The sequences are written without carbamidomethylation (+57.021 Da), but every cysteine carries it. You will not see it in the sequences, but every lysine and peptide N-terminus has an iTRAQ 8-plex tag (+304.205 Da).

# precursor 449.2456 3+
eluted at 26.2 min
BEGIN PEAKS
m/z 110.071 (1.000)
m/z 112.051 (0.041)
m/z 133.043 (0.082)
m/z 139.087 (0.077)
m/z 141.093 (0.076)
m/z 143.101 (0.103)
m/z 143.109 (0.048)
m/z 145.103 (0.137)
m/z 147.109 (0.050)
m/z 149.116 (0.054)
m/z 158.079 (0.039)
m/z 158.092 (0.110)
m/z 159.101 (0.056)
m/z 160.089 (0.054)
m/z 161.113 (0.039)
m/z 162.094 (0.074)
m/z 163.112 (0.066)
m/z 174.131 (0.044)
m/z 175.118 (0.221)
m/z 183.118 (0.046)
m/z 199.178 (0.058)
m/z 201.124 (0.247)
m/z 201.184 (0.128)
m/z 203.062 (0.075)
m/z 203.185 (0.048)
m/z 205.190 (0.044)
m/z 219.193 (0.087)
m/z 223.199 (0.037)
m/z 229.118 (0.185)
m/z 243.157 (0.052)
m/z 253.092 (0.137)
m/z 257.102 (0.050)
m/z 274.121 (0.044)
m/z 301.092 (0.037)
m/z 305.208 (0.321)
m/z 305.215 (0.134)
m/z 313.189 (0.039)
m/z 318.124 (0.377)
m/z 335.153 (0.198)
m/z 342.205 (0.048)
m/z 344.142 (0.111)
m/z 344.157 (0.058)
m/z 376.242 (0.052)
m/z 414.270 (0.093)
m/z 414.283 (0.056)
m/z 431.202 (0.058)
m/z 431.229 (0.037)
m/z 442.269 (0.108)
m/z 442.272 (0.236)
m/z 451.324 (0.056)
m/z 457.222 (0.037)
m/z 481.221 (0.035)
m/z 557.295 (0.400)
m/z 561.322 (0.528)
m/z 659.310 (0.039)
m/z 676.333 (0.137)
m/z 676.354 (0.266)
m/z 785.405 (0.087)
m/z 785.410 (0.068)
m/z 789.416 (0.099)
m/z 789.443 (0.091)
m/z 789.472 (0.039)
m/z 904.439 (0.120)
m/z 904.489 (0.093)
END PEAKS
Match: HDLDLICR (99%)
Mods: only the fixed ones
Calculated monoisotopic mass: 1344.7127 Da
Precursor error: +1.7 ppm
Backbone bonds with an ion: 6 of 7
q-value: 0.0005
Measured neutral mass: 1344.715 Da
Fragment ions:
175.118 y1
335.153 y2
561.322 y4
676.354 y5
789.416 y6
904.439 y7
442.272 b1
557.295 b2
785.410 b4
158.092 y1-NH3
318.124 y2-NH3
431.202 y3-NH3
659.310 y5-NH3
414.283 a1
201.124 internal DL-CO
229.118 internal DL
274.121 internal IC
342.205 internal LDL
110.071 imm(H)
133.043 imm(C(cam))
305.215 cleaved tag

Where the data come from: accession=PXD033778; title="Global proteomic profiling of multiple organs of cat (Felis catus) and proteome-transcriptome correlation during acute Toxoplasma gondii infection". Organism: Felis catus. Sample details: time: 7 days post-infection. Peptides were generated by digestion with trypsin. Spectrometer: TripleTOF 5600.